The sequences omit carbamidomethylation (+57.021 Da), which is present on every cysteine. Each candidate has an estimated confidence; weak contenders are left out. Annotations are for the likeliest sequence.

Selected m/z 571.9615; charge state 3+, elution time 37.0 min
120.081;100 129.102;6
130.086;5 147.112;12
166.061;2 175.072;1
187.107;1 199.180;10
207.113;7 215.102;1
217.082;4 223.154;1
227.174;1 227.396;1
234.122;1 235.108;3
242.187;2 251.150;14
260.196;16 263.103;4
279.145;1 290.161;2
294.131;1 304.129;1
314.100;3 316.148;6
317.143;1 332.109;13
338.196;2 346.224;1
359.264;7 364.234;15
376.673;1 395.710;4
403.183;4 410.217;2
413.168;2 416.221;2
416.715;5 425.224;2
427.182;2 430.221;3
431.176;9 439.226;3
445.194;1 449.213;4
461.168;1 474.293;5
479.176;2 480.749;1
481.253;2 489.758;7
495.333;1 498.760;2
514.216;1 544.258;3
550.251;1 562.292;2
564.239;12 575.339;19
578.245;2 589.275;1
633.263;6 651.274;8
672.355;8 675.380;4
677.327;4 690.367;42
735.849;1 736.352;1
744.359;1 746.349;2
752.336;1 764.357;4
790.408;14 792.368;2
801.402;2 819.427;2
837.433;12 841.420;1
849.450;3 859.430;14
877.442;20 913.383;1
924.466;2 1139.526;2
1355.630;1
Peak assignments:
  147.112 y1
  260.196 y2
  359.264 y3
  474.293 y4
  575.339 y5
  690.367 y6
  837.433 y7
  924.466 y8
  744.359 y13++
  227.174 b2
  364.234 b3
  675.380 b6
  338.196 b6++
  790.408 b7
  395.710 b7++
  877.442 b8
  439.226 b8++
  1139.526 b10
  1355.630 b12
  129.102 y1-H2O
  130.086 y1-NH3
  242.187 y2-H2O
  672.355 y6-H2O
  819.427 y7-H2O
  410.217 y7-H2O++
  735.849 y13-NH3++
  346.224 b3-H2O
  859.430 b8-H2O
  430.221 b8-H2O++
  199.180 a2
  849.450 a8
  187.107 internal DV-CO
  207.113 internal SF-CO
  215.102 internal DV
  217.082 internal DT
  223.154 internal IH-CO
  235.108 internal SF
  251.150 internal IH
  263.103 internal FD
  314.100 internal T[Dehydrated]DD
  316.148 internal TDV
  332.109 internal DTD
  427.182 internal LT[Dehydrated]DD
  431.176 internal DTDV
  449.213 internal HLT[Dehydrated]D
  479.176 internal FDTD
  120.081 imm(F)
  736.352 y13-NH3++ iso1
Top hit: IIHLT[Dehydrated]DDSFDTDVLK
Estimated confidence: possible, 50%
Next best: IIHLTD[Dehydrated]DSFDTDVLK (unlikely, 35%); IIHLTDD[Dehydrated]SFDTDVLK (unlikely, 5%)
Positional isomers that this scan does not fully resolve.
Organism: Escherichia coli; Neutral mass: 1712.863 Da

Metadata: The study covers Escherichia coli and Saccharomyces cerevisiae. The sample: material: recombinant Trx-Pol32 RBM (aa 248-264) fusion protein expressed in E. coli; treatment: in vitro kinase reaction with TAP-tagged Rim11. The peptides result from digestion with trypsin. The mass spectrometer used was Orbitrap Exploris 480, with HCD as the fragmentation method.